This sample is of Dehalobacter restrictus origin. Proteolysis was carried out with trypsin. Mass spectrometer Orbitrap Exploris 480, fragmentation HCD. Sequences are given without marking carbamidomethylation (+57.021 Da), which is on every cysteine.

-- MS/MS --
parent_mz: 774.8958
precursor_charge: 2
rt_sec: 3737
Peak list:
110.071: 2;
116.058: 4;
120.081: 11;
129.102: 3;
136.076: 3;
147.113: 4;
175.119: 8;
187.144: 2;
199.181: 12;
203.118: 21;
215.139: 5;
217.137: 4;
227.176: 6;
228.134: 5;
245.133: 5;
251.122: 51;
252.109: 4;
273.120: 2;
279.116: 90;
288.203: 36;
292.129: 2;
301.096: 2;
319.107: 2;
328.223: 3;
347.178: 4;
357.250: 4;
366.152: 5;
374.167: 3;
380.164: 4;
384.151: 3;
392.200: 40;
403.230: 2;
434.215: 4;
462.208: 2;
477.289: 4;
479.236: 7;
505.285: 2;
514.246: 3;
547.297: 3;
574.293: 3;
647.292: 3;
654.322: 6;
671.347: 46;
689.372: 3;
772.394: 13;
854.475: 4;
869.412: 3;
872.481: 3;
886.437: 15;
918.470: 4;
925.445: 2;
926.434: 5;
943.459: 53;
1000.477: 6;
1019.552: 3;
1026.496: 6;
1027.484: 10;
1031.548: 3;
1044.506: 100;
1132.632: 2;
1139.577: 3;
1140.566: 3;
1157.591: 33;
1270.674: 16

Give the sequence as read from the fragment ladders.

At charge 2+, a precursor m/z of 774.8958 gives a neutral mass of 1547.777 Da.

Here is the y series, read from the C-terminus and starting from water plus a proton (19.018):
y1 175.119: +156.101 = R
y2 288.203: +113.084 = L/I
y3 403.230: +115.027 = D
y5 574.293: +171.063 = possibly G + N
y6 671.347: +97.054 = P
y7 772.394: +101.047 = T
y8 886.437: +114.043 = N
y9 943.459: +57.022 = G
y10 1044.506: +101.047 = T
y11 1157.591: +113.085 = L/I
y12 1270.674: +113.083 = L/I
The last y ion falls 278.11 short of MH+, which corresponds to possibly F + M

b ladder from the N-terminus, baseline proton = 1.007:
b2 279.116: +278.109 = possibly D + Y, or F + M
b3 392.200: +113.084 = L/I
b4 505.285: +113.085 = L/I

From these steps alone: <278.109>LLTGNTP<171.063>DLR. Leu and Ile weigh the same, so both are written L.

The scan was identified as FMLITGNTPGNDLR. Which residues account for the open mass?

- FM: calculated 278.109, observed 278.109
- GN: calculated 171.064, observed 171.063
The peptide's calculated mass is 1547.777 Da.

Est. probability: 99%
Matched peaks: 120.081: imm F; 175.119: y1; 187.144: int(IT-CO); 199.181: int(LI-CO); 215.139: int(IT); 217.137: int(ML-CO); 227.176: int(LI); 245.133: int(ML); 251.122: a2; 273.120: int(TGN); 279.116: b2; 288.203: y2; 328.223: int(LIT); 374.167: int(TGNT); 384.151: int(PGND); 392.200: b3; 403.230: y3; 477.289: a4; 505.285: b4; 514.246: y10-NH3^2; 574.293: y5; 654.322: y6-NH3; 671.347: y6; 772.394: y7; 869.412: y8-NH3; 886.437: y8; 925.445: y9-H2O; 926.434: y9-NH3; 943.459: y9; 1026.496: y10-H2O; 1027.484: y10-NH3; 1044.506: y10; 1139.577: y11-H2O; 1140.566: y11-NH3; 1157.591: y11; 1270.674: y12